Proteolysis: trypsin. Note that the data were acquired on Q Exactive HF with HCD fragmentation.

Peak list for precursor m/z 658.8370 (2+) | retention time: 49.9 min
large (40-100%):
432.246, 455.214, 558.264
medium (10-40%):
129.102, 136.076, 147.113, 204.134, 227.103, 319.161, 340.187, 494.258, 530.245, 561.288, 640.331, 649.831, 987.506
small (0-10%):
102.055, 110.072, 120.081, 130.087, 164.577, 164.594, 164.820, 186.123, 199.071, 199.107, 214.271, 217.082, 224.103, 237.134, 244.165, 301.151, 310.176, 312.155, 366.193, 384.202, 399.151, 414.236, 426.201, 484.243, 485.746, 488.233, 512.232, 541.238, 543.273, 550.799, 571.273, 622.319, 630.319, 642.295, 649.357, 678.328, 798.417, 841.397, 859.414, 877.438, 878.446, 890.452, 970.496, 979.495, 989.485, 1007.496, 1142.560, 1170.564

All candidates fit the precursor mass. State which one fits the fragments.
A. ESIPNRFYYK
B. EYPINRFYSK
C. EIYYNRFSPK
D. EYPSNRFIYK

A
How many b and y ions does each candidate match? 9 for A, 2 for B, 3 for C and 4 for D.

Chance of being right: 0.99
Assigned peaks: 102.055 (a1) | 120.081 (imm(F)) | 129.102 (y1-H2O) | 130.087 (y1-NH3) | 136.076 (imm(Y)) | 147.113 (y1) | 199.071 (b2-H2O) | 217.082 (b2) | 310.176 (y2) | 312.155 (b3-H2O) | 485.746 (y7-NH3²⁺) | 494.258 (y7²⁺) | 550.799 (y8²⁺) | 649.831 (prec-H2O²⁺) | 841.397 (internal PNRFYY) | 890.452 (y6) | 979.495 (a8) | 987.506 (y7) | 989.485 (b8-H2O) | 1007.496 (b8) | 1142.560 (a9) | 1170.564 (b9)